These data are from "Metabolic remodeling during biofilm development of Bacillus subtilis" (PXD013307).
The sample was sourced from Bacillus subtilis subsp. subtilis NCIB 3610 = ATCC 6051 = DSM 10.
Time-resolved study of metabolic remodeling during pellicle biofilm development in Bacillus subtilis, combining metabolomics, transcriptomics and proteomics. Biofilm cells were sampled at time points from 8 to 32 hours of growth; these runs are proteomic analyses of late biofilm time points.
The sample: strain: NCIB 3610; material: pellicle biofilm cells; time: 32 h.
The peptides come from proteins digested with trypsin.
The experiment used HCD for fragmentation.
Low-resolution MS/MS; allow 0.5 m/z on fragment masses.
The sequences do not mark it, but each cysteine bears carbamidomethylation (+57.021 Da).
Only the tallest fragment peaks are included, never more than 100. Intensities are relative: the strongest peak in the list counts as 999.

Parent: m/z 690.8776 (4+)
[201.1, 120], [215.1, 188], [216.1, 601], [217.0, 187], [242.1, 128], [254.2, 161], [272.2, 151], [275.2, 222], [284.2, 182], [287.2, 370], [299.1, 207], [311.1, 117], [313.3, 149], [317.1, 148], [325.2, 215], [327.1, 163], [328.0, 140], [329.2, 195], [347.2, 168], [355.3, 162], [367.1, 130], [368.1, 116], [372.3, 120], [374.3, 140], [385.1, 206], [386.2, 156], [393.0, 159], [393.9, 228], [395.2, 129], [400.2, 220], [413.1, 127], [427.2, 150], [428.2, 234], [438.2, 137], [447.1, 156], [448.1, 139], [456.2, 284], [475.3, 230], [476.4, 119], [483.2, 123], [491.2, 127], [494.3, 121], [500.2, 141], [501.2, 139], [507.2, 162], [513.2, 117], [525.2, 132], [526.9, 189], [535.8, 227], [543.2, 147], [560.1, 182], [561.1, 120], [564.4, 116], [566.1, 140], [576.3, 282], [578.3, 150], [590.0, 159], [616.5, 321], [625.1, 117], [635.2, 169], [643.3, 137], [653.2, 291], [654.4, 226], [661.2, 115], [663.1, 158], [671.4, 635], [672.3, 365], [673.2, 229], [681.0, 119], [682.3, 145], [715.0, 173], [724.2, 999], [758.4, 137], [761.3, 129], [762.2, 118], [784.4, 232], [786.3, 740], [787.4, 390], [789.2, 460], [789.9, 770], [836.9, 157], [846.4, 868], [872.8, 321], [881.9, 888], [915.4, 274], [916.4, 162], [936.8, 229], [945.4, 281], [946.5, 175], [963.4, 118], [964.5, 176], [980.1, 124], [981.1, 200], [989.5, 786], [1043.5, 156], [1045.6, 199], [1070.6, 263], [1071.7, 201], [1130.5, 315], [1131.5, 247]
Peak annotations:
ion	m/z
y2	275.2
b3	284.2
y3	374.3
b4	385.1
b5-18	438.2
b5	456.2
y4	475.3
b6-18	525.2
b6	543.2
y5	576.3
y11(2+)	616.5
b7	671.4
b7 M+1	672.3
y13(2+)	724.2
b8	784.4
y7	786.3
y7 M+1	787.4
y14(2+)	789.2
y15(2+)	846.4
y16(2+)	881.9
y17(2+)	945.4
y9	1043.5
y19(2+)	1045.6
b11	1070.6
b11 M+1	1071.7
y10	1130.5
y10 M+1	1131.5
Interpretation: LGLTASQISQALMSQTSQEPLTTVKK
Assignment confidence: 99%
PTMs: none | Calculated mass: 2759.4739 Da | Matched intensity: 41% | Bond coverage: 19 of 25 | Taxon: Bacillus subtilis | Residues whose order the peaks leave open: L1-L3, S14-Q15, Q18-E19, P20-L21